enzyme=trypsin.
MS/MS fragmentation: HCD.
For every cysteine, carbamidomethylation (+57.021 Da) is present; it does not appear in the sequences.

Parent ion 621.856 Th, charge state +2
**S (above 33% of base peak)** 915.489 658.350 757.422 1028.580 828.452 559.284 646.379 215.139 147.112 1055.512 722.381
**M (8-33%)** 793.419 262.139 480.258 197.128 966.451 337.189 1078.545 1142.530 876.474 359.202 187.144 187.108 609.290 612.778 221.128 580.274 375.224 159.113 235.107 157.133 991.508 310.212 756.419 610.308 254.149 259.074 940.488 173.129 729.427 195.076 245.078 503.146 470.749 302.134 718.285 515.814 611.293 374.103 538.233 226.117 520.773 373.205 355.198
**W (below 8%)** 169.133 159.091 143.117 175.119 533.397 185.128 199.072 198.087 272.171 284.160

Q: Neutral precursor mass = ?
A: It comes to 1241.697 Da, via (m/z − 1.00728) × 2.

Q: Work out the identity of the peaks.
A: 175.12 = y1, 272.17 = y2, 359.20 = y3, 559.28 = y5, 658.35 = y6, 757.42 = y7, 828.45 = y8, 915.49 = y9, 1028.58 = y10, 215.14 = b2, 197.13 = b2-H2O, 310.21 = b3-H2O, 187.14 = a2, 373.21 = internal-TLSA

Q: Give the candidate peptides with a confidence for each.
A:
  LTLSAVVAESPR: 99%
Another precursor seems to contribute: VSDFM[+15.9949]SALLDK [z=2] - 147.11 = y1, 187.11 = b2, 262.14 = y2, 302.13 = b3, 375.22 = y3, 646.38 = y6, 1055.51 = y9